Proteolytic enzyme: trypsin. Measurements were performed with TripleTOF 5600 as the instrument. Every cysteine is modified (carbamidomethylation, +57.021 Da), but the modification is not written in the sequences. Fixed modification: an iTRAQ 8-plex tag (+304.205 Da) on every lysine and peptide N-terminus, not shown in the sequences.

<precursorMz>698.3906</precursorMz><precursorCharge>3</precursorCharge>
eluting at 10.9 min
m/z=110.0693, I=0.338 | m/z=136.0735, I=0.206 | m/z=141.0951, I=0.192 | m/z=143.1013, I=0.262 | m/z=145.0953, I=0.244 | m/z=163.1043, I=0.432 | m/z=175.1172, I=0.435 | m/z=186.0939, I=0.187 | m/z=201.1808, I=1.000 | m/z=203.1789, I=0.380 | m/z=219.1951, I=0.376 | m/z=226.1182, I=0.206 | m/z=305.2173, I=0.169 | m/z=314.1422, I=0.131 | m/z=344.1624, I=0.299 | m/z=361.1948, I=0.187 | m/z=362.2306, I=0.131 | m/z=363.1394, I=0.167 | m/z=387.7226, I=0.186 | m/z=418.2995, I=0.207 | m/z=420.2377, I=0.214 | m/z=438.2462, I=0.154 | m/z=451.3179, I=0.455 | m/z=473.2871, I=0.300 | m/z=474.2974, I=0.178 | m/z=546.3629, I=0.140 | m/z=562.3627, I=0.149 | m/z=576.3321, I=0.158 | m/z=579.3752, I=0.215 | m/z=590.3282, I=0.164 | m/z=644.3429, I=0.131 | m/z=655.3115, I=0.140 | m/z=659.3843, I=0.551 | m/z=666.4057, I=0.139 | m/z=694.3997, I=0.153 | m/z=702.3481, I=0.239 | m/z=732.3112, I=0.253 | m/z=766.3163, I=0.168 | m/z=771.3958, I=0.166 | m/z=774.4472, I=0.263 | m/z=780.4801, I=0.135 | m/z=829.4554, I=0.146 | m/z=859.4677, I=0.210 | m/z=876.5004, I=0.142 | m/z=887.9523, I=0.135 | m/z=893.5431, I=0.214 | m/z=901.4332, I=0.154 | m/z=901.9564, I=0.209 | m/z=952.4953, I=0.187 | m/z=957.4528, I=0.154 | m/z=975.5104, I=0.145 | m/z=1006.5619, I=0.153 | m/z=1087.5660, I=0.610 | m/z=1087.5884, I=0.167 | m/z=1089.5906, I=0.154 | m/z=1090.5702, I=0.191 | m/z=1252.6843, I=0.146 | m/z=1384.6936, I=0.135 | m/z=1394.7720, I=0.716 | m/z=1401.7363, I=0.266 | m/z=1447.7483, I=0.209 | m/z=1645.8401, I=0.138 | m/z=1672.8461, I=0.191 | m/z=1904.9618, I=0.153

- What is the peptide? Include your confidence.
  {"TRPDTPDISNLQK": "secure, 99%"}

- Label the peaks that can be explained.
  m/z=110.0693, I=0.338 [?] | m/z=136.0735, I=0.206 [?] | m/z=141.0951, I=0.192 [?] | m/z=143.1013, I=0.262 [?] | m/z=145.0953, I=0.244 [?] | m/z=163.1043, I=0.432 [?] | m/z=175.1172, I=0.435 [?] | m/z=186.0939, I=0.187 [?] | m/z=201.1808, I=1.000 [?] | m/z=203.1789, I=0.380 [?] | m/z=219.1951, I=0.376 [?] | m/z=226.1182, I=0.206 [?] | m/z=305.2173, I=0.169 [?] | m/z=314.1422, I=0.131 [?] | m/z=344.1624, I=0.299 [?] | m/z=361.1948, I=0.187 [?] | m/z=362.2306, I=0.131 [?] | m/z=363.1394, I=0.167 [?] | m/z=387.7226, I=0.186 [b4²⁺] | m/z=418.2995, I=0.207 [?] | m/z=420.2377, I=0.214 [?] | m/z=438.2462, I=0.154 [b5²⁺] | m/z=451.3179, I=0.455 [y1] | m/z=473.2871, I=0.300 [?] | m/z=474.2974, I=0.178 [?] | m/z=546.3629, I=0.140 [?] | m/z=562.3627, I=0.149 [b2] | m/z=576.3321, I=0.158 [?] | m/z=579.3752, I=0.215 [y2] | m/z=590.3282, I=0.164 [?] | m/z=644.3429, I=0.131 [b9²⁺] | m/z=655.3115, I=0.140 [?] | m/z=659.3843, I=0.551 [?] | m/z=666.4057, I=0.139 [?] | m/z=694.3997, I=0.153 [?] | m/z=702.3481, I=0.239 [?] | m/z=732.3112, I=0.253 [?] | m/z=766.3163, I=0.168 [?] | m/z=771.3958, I=0.166 [?] | m/z=774.4472, I=0.263 [b4] | m/z=780.4801, I=0.135 [?] | m/z=829.4554, I=0.146 [?] | m/z=859.4677, I=0.210 [?] | m/z=876.5004, I=0.142 [y5-NH3] | m/z=887.9523, I=0.135 [?] | m/z=893.5431, I=0.214 [y5] | m/z=901.4332, I=0.154 [?] | m/z=901.9564, I=0.209 [?] | m/z=952.4953, I=0.187 [?] | m/z=957.4528, I=0.154 [?] | m/z=975.5104, I=0.145 [?] | m/z=1006.5619, I=0.153 [?] | m/z=1087.5660, I=0.610 [b7] | m/z=1087.5884, I=0.167 [?] | m/z=1089.5906, I=0.154 [?] | m/z=1090.5702, I=0.191 [?] | m/z=1252.6843, I=0.146 [?] | m/z=1384.6936, I=0.135 [b10-NH3] | m/z=1394.7720, I=0.716 [?] | m/z=1401.7363, I=0.266 [b10] | m/z=1447.7483, I=0.209 [?] | m/z=1645.8401, I=0.138 [?] | m/z=1672.8461, I=0.191 [?] | m/z=1904.9618, I=0.153 [?]